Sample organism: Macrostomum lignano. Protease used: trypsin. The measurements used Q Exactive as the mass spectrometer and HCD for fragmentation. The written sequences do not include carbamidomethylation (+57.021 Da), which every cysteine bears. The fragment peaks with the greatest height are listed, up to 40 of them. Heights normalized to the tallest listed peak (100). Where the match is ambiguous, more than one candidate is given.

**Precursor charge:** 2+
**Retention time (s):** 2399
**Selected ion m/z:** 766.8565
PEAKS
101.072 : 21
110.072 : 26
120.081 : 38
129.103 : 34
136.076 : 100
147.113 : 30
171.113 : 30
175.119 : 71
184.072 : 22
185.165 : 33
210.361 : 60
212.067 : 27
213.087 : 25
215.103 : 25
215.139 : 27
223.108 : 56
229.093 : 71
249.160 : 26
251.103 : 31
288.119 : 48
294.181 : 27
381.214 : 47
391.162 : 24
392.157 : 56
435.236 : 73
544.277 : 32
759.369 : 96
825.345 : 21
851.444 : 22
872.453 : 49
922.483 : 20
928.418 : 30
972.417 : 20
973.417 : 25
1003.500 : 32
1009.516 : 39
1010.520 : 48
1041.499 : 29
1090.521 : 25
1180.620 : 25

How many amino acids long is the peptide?
14 residues in total.

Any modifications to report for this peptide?
Nope.

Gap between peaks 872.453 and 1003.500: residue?
The gap is 131.047, which matches methionine (M), residue mass 131.040.

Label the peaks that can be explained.
m/z 136.076: Imm-Y
m/z 759.369: y7
m/z 872.453: y8
m/z 381.214: y3
m/z 120.081: Imm-F
m/z 129.103: y1-H2O
m/z 1003.500: y9
m/z 544.277: y4
m/z 147.113: y1
m/z 294.181: y2
m/z 1090.521: y10
m/z 215.103: b2
m/z 973.417: b10-NH3 isotope
m/z 972.417: b10-NH3

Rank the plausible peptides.
VDNNSMIGSAYSFK 0.99

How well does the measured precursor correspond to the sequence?
The calculated m/z equals 766.8561; accordingly, the error equals +0.5 ppm.

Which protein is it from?
Uncharacterized protein (BOX15_Mlig009193g1, A0A267G065), residues 236 to 249.

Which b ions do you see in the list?
b2.